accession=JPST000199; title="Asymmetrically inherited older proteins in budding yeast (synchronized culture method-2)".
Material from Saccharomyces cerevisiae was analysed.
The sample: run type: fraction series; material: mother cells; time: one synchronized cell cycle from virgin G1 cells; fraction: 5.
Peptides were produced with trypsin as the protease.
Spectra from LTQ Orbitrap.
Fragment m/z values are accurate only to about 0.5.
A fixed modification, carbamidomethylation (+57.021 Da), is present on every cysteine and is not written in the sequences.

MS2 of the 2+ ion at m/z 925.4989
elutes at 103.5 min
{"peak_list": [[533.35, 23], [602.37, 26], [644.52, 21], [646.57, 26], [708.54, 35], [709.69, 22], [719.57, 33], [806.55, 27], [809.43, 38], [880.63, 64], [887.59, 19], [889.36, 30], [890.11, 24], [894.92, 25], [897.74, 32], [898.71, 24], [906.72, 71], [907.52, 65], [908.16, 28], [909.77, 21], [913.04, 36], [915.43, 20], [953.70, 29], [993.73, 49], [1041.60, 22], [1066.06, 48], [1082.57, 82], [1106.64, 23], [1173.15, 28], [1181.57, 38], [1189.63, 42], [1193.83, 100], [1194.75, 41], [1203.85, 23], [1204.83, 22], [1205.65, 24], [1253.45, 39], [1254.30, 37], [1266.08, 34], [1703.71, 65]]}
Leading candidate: NAELTQSILAYEASLVK [90%]
PTMs: none; Chemical formula: C82H136N20O28; Calculated mass: 1848.9833 Da; Error: -0.0 ppm; Bonds covered: 6 of 16; Protein: CWF19-like protein DRN1 (DRN1, P53255); Residues: 328-344; Organism: Saccharomyces cerevisiae; Residues the ladder does not order: N1-Q6, E12-K17
Ion assignments: y6 at 646.57; y7 at 809.43; y8 at 880.63; y9 at 993.73; y10 at 1106.64; y11 at 1193.83; b10 at 1041.60; b9-17 at 953.70; y11 iso1 at 1194.75